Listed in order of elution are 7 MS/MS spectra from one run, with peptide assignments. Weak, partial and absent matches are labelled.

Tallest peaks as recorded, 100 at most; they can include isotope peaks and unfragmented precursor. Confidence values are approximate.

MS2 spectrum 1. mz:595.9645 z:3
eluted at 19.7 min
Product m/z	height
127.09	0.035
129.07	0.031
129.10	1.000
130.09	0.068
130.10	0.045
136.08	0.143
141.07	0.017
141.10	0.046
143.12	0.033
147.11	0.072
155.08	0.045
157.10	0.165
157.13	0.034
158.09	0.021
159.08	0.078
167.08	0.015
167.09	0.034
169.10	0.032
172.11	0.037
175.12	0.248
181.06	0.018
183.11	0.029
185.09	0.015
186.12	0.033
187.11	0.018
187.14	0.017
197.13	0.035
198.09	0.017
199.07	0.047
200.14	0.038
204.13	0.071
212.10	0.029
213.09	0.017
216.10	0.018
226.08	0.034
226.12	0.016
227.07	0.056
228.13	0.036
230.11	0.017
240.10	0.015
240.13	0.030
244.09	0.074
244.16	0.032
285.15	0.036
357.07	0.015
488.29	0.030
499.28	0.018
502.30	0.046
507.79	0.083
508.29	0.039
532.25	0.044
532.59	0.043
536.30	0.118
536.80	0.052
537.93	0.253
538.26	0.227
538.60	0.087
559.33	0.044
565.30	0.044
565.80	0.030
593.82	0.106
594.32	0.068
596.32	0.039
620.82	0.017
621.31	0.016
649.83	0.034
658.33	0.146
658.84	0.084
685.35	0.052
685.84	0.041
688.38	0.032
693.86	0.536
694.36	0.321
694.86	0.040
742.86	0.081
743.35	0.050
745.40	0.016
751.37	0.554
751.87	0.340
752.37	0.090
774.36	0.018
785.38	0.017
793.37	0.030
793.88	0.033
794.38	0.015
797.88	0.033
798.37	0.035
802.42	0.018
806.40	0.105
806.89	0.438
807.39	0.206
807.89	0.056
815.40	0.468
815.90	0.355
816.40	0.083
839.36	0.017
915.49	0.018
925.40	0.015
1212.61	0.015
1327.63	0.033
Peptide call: GVQDAEDRLNEAQK[Carbamidomethyl]R, 0.90
Stretches of unproven order: G1-V2, Q13-K14
Peak identities: y1 (175.12), y3 (488.29), y4 (559.33), y5 (688.38), y6 (802.42), y7 (915.49), y8^2 (536.30), y9^2 (593.82), y10^2 (658.33), y11^2 (693.86), y12^2 (751.37), y13^2 (815.40), b2 (157.10), b3 (285.15), y1-17 (158.09), y2-17^2 (172.11), y10-17^2 (649.83), y11-17^2 (685.35), y12-17^2 (742.86), y13-17^2 (806.89), b14-17^2 (797.88), a2 (129.10), int. VQ-28 (200.14), int. QD-28 (216.10), int. VQ (228.13), int. QD (244.09), a2 iso1 (130.10), y8^2 iso1 (536.80), y9^2 iso1 (594.32), y10^2 iso1 (658.84), y11^2 iso1 (694.36), y11^2 iso2 (694.86), y12-17^2 iso1 (743.35), y12^2 iso1 (751.87), y12^2 iso2 (752.37), y13-17^2 iso1 (807.39), y13-17^2 iso2 (807.89), y13^2 iso1 (815.90), y13^2 iso2 (816.40)

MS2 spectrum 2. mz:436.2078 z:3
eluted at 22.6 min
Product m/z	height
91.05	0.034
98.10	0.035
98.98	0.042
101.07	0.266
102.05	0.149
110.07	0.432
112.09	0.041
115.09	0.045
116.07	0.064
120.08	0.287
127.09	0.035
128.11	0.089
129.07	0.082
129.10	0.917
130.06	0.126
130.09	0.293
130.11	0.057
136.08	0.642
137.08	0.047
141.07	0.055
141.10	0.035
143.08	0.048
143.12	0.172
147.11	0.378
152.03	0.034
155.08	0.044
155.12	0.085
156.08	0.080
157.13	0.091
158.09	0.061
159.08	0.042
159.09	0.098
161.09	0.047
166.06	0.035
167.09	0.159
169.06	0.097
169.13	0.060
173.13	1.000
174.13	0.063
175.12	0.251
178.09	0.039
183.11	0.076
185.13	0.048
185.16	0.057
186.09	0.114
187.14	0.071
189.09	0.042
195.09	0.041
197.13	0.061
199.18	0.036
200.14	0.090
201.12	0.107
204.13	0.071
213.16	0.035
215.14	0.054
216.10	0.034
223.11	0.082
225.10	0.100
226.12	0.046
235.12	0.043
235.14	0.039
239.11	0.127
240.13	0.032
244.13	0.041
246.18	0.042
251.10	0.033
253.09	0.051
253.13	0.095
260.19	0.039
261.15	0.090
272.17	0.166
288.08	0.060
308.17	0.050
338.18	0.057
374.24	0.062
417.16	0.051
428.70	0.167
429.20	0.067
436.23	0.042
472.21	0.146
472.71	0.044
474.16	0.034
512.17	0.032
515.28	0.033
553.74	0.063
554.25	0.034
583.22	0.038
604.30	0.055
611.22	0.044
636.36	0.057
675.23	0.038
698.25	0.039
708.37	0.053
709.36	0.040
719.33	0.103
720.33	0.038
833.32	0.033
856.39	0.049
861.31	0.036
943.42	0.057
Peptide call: TVYSHDD[Carbamidomethyl]WVK, 0.70; or other, 0.30
Peak identities: y1 (147.11), y2 (246.18), y4 (604.30), y5 (719.33), y6 (856.39), y6^2 (428.70), y7 (943.42), y7^2 (472.21), y8^2 (553.74), b2 (201.12), y1-18 (129.10), y1-17 (130.09), b2-18 (183.11), a2 (173.13), int. DD[Carbamidomethyl]W (474.16), int. SHDD[Carbamidomethyl] (512.17), int. HDD[Carbamidomethyl]W (611.22), imm. H (110.07), imm. Y (136.08), imm. W (159.09), y1-18 iso1 (130.11), imm. Y iso1 (137.08), a2 iso1 (174.13), y6^2 iso1 (429.20), y7^2 iso1 (472.71), y5 iso1 (720.33)

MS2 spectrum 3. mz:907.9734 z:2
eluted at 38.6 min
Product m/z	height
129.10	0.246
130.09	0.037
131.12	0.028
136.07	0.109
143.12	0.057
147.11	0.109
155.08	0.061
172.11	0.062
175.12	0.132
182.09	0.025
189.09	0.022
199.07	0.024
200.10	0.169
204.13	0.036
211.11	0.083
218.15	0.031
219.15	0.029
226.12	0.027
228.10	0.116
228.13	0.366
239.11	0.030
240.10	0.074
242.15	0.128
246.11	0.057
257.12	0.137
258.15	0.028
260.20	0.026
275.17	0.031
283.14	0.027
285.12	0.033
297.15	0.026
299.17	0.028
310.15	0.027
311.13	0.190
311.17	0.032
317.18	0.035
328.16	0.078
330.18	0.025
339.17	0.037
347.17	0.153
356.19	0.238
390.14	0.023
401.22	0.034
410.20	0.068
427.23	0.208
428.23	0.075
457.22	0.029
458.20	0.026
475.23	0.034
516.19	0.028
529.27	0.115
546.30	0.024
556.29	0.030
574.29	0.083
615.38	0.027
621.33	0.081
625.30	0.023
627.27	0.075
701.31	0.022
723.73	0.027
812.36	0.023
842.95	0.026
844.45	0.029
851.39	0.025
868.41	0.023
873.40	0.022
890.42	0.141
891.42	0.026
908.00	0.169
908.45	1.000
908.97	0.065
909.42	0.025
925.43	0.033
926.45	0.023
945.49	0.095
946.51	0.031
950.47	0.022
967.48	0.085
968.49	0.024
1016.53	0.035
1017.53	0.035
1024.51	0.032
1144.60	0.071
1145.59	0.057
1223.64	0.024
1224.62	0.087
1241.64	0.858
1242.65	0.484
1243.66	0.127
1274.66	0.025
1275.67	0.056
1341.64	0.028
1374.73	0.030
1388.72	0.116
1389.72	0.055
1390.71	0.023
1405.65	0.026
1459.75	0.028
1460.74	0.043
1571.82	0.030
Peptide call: VQQAFPGAATND[Carbamidomethyl]QLVAK, 0.30; or other, 0.70
Peak identities: y1 (147.11), y2 (218.15), y7 (844.45), y8 (945.49), y9 (1016.53), y11 (1144.60), y12 (1241.64), y12^2 (621.33), y13 (1388.72), y14 (1459.75), b2 (228.13), b3 (356.19), b4 (427.23), b5 (574.29), y1-18 (129.10), y1-17 (130.09), y12-18 (1223.64), y12-17 (1224.62), b2-17 (211.11), b3-17 (339.17), b4-17 (410.20), b5-18 (556.29), a5 (546.30), int. PG (155.08), int. QA-28 (172.11), int. QA (200.10), int. PGA (226.12), int. QL (242.15), int. QQ (257.12), int. PGAA (297.15), int. QQA (328.16), int. QAF (347.17), int. QQAF (475.23), b4 iso1 (428.23), y9 iso1 (1017.53), y12 iso1 (1242.65), y12 iso2 (1243.66), y13 iso1 (1389.72), y13 iso2 (1390.71)

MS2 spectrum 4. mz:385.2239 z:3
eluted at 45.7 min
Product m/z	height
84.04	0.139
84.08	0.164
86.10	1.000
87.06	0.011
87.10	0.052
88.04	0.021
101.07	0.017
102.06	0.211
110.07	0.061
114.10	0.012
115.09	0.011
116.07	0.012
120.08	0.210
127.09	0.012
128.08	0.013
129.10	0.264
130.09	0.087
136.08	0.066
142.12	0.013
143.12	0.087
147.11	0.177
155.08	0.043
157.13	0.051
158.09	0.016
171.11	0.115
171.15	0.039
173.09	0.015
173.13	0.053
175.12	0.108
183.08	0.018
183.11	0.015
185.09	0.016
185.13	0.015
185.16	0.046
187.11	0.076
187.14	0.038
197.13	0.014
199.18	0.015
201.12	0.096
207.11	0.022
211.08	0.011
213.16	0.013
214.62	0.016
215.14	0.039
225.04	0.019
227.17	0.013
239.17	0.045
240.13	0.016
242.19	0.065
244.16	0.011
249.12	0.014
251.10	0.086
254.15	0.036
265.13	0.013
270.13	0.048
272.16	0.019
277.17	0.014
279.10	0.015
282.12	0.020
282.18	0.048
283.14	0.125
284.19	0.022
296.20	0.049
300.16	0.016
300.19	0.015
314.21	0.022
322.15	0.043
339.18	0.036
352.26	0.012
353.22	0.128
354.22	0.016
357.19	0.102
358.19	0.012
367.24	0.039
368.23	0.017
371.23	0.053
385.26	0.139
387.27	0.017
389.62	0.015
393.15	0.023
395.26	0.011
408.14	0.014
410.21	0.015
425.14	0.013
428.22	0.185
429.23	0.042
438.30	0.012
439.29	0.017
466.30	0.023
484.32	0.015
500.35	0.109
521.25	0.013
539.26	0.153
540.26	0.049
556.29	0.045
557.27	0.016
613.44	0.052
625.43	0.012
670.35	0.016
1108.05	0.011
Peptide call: VALSLLEAGH[Oxidation]K, 0.90
Stretches of unproven order: V1-A2
Peak identities: y1 (147.11), y2 (300.16), y3 (357.19), y4 (428.22), y4^2 (214.62), y5 (557.27), y6 (670.35), b2 (171.11), b3 (284.19), b4 (371.23), b5 (484.32), y1-18 (129.10), y1-17 (130.09), y2-17 (283.14), y3-18 (339.18), y4-18 (410.21), y5-18 (539.26), y5-18^2 (270.13), b4-18 (353.22), b5-18 (466.30), a2 (143.12), int. AL-28 (157.13), int. LS-28 (173.13), int. LS-18 (183.11), int. AL (185.13), int. LL-28 (199.18), int. LS (201.12), int. GH[Oxidation] (211.08), int. LL (227.17), int. ALS-18 (254.15), int. ALS (272.16), int. AGH[Oxidation] (282.12), int. LSL-18 (296.20), int. LSL (314.21), imm. E-18 (84.04), imm. K-17 (84.08), imm. L/I (86.10), imm. E (102.06), imm. H (110.07), imm. L/I iso1 (87.10), b4-18 iso1 (354.22), y3 iso1 (358.19), y4 iso1 (429.23), y5-18 iso1 (540.26)

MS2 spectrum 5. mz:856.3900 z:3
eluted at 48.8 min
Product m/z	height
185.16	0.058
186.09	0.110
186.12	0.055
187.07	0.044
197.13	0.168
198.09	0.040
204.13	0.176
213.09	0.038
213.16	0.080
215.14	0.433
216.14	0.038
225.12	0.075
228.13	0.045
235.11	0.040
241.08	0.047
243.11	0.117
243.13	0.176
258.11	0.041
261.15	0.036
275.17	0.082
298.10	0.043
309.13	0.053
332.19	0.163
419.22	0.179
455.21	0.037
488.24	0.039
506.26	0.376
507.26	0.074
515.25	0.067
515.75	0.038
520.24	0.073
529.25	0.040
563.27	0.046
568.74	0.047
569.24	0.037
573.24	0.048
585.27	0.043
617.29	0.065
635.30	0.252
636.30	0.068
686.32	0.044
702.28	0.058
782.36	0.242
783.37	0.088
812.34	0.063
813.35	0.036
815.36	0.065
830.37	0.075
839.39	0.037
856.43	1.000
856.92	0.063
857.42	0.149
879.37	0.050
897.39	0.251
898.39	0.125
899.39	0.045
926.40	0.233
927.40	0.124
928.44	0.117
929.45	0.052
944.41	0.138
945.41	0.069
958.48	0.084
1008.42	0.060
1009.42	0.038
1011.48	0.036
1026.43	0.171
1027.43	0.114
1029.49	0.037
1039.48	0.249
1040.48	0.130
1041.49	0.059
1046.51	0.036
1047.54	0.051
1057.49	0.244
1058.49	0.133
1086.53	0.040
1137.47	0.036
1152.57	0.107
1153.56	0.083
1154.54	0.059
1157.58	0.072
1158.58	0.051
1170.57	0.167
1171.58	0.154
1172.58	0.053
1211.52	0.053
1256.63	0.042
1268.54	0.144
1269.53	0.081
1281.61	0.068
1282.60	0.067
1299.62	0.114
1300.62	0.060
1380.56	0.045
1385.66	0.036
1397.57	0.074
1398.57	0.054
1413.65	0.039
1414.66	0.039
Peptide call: EIETYH[Carbamidomethyl]NLLEGGQEDFESSGAGK, 0.60; or EIE[Carbamidomethyl]TYHNLLEGGQEDFESSGAGK, 0.10; or other, 0.30
Peak identities for the first candidate: y2 (204.13), y3 (275.17), y4 (332.19), y5 (419.22), y6 (506.26), y7 (635.30), y8 (782.36), y9 (897.39), y10 (1026.43), y12 (1211.52), y13 (1268.54), y14 (1397.57), b2 (243.13), b6 (830.37), b7 (944.41), b8 (1057.49), b8^2 (529.25), b9 (1170.57), b10 (1299.62), b12 (1413.65), y2-18 (186.12), y6-18 (488.24), y7-18 (617.29), y9-18 (879.37), y10-18 (1008.42), y11-17 (1137.47), y11-18^2 (568.74), y14-17 (1380.56), b2-18 (225.12), b4-18 (455.21), b7-18 (926.40), b8-18 (1039.48), b8-18^2 (520.24), b9-18 (1152.57), b10-18 (1281.61), a2 (215.14), a8 (1029.49), a12 (1385.66), int. GQ (186.09), int. EG (187.07), int. NL (228.13), int. GGQ (243.11), int. QE (258.11), int. H[Carbamidomethyl]N (309.13), int. TYH[Carbamidomethyl]N (573.24), a2 iso1 (216.14), y6 iso1 (507.26), y11-18^2 iso1 (569.24), y7 iso1 (636.30), y8 iso1 (783.37), y9 iso1 (898.39), y9 iso2 (899.39), b7-18 iso1 (927.40), b7 iso1 (945.41), y10-18 iso1 (1009.42), y10 iso1 (1027.43), b8-18 iso1 (1040.48), b8-18 iso2 (1041.49), b8 iso1 (1058.49), b9-18 iso1 (1153.56), b9 iso1 (1171.58), b9 iso2 (1172.58), y13 iso1 (1269.53), b10-18 iso1 (1282.60), b10 iso1 (1300.62), y14 iso1 (1398.57), b12 iso1 (1414.66)

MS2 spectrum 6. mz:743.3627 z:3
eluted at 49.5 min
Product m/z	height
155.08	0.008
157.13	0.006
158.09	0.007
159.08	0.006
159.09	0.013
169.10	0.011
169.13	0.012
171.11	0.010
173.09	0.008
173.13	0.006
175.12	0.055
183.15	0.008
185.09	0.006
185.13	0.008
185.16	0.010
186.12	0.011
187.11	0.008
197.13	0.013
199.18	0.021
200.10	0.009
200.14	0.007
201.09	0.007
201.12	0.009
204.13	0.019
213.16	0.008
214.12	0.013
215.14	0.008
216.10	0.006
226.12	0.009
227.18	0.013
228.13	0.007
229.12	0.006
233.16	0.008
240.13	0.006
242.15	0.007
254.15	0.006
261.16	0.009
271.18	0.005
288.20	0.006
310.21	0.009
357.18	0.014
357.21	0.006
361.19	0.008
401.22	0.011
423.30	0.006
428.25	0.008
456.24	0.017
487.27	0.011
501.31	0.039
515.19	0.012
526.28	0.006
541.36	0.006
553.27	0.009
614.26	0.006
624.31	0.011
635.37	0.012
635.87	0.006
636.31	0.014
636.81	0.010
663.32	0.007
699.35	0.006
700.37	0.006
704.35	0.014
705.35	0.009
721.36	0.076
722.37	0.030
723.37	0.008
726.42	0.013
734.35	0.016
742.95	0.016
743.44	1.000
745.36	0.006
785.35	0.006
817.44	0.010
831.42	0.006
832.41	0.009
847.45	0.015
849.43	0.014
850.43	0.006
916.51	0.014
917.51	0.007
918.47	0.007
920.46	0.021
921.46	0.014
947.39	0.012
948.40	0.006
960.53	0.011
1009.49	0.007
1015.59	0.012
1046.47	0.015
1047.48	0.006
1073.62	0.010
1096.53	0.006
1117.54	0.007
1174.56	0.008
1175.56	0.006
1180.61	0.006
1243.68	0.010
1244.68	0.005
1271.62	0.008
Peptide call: VVSM[Oxidation]PC[Carbamidomethyl]QEVFLAQPASYQR isolated at M+2, 0.90; or VVSMP[Oxidation]C[Carbamidomethyl]QEVFLAQPASYQR isolated at M+2, 0.05
Stretches of unproven order: V1-E8, F10-L11, S16-Q18
Peak identities for the first candidate: y1 (175.12), y4 (553.27), y5 (624.31), y6 (721.36), y6^2 (361.19), y7 (849.43), y8 (920.46), y10 (1180.61), b8 (947.39), b9 (1046.47), y1-17 (158.09), int. QEV (357.18), int. PC[Carbamidomethyl]QE (515.19), int. PC[Carbamidomethyl]QEV (614.26), y6 iso1 (722.37), y6 iso2 (723.37), y7 iso1 (850.43), y8 iso1 (921.46), b8 iso1 (948.40), b9 iso1 (1047.48)

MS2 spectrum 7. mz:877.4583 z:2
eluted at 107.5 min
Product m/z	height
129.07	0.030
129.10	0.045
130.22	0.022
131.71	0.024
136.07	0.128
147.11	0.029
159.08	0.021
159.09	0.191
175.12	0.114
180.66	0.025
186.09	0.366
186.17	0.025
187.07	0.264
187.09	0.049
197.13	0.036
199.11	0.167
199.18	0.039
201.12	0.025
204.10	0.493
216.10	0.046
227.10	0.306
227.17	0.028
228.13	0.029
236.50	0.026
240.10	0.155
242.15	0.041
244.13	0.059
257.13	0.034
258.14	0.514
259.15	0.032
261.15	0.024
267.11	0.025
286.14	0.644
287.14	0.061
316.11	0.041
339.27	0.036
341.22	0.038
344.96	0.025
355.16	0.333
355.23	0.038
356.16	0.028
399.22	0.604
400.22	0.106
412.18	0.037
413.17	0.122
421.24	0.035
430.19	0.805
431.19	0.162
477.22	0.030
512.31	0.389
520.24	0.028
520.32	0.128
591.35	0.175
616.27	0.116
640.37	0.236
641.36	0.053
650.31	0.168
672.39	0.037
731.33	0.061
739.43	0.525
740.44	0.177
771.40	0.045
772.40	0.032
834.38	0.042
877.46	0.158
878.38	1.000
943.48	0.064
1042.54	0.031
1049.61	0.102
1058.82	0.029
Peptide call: [Carbamidomethyl]-DLLLQVLNTAWPEQG, 0.70; or other, 0.30
Peak identities: y2 (204.10), y4 (430.19), y5 (616.27), b2 (286.14), b3 (399.22), b4 (512.31), b5 (640.37), b6 (739.43), y2-18 (186.09), y2-17 (187.07), y3-17 (316.11), y4-18 (412.18), y4-17 (413.17), a2 (258.14), precursor^2 (877.46), int. PE-28 (199.11), int. LL-28 (199.18), int. NT (216.10), int. PE (227.10), int. LL (227.17), int. QV (228.13), int. LQ (242.15), int. LQV (341.22), int. PEQ (355.16), int. LLQ (355.23), imm. W (159.09), a2 iso1 (259.15), b2 iso1 (287.14), int. PEQ iso1 (356.16), b3 iso1 (400.22), y4 iso1 (431.19), b5 iso1 (641.36), b6 iso1 (740.44)

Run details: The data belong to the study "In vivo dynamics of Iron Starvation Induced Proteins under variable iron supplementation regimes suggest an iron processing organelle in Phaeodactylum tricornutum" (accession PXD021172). The sample comes from Phaeodactylum tricornutum. Recorded for this sample: material: cells. The peptides come from proteins digested with trypsin. The mass spectrometer used for acquisition was Q Exactive Plus.